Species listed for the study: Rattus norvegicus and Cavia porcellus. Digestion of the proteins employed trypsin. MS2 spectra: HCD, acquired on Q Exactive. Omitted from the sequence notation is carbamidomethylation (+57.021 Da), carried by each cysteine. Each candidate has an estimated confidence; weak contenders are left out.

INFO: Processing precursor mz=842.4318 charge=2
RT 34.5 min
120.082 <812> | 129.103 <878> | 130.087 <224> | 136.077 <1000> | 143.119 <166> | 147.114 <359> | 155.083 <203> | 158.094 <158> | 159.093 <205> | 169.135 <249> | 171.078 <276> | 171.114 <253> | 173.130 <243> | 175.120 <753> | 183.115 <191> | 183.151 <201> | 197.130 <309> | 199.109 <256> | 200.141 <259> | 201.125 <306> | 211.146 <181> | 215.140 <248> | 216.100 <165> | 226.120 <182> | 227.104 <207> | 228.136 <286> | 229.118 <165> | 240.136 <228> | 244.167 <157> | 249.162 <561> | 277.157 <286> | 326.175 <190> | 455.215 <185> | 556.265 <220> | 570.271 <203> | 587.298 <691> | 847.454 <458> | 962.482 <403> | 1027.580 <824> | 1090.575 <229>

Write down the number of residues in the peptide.
The peptide has 13 residues.

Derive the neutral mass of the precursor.
By the relation M = (m/z − 1.00728) × 2, M is 1682.849 Da.

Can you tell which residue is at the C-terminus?
Arginine, written R.

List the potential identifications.
YLTSEKDFLPWER - secure

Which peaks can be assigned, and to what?
175.120,y1
587.298,y4
847.454,y6
962.482,y7
1090.575,y8
277.157,b2
158.094,y1-NH3
570.271,y4-NH3
249.162,a2
183.151,int LP-CO
197.130,int LT-H2O
211.146,int LP
215.140,int LT
120.082,imm F
136.077,imm Y
159.093,imm W

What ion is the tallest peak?
The peak at m/z 136.077 comes from imm Y, that is, the immonium ion of tyrosine.